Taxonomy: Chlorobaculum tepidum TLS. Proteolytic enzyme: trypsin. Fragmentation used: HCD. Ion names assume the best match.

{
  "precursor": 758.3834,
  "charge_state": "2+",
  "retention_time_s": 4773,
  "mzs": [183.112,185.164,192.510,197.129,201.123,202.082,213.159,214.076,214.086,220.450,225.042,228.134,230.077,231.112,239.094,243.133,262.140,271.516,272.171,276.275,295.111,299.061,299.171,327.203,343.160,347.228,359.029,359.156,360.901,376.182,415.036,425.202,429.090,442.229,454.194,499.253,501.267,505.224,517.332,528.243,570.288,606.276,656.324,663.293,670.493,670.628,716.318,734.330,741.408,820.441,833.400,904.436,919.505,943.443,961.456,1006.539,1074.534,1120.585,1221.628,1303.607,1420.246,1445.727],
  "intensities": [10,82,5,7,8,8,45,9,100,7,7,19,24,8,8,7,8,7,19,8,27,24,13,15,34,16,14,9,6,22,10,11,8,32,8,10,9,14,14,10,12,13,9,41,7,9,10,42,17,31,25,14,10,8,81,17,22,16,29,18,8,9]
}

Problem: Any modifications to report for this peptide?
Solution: No reportable modification.

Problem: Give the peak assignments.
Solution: 262.140 -> y2 | 376.182 -> y3 | 505.224 -> y4 | 606.276 -> y5 | 663.293 -> y6 | 734.330 -> y7 | 833.400 -> y8 | 904.436 -> y9 | 961.456 -> y10 | 1074.534 -> y11 | 1303.607 -> y13 | 213.159 -> b2 | 327.203 -> b3 | 442.229 -> b4 | 359.156 -> y3-NH3 | 716.318 -> y7-H2O | 943.443 -> y10-H2O | 425.202 -> b4-NH3 | 185.164 -> a2 | 202.082 -> ND-CO internal | 228.134 -> IN internal | 230.077 -> ND internal | 299.171 -> GAVA internal | 343.160 -> IND internal

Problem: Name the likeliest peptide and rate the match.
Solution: VINDIGAVAGTENDK (confidence 0.99)

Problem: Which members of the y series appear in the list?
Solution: y2, y3, y4, y5, y6, y7, y8, y9, y10, y11 and y13.

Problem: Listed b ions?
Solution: b2, b3 and b4.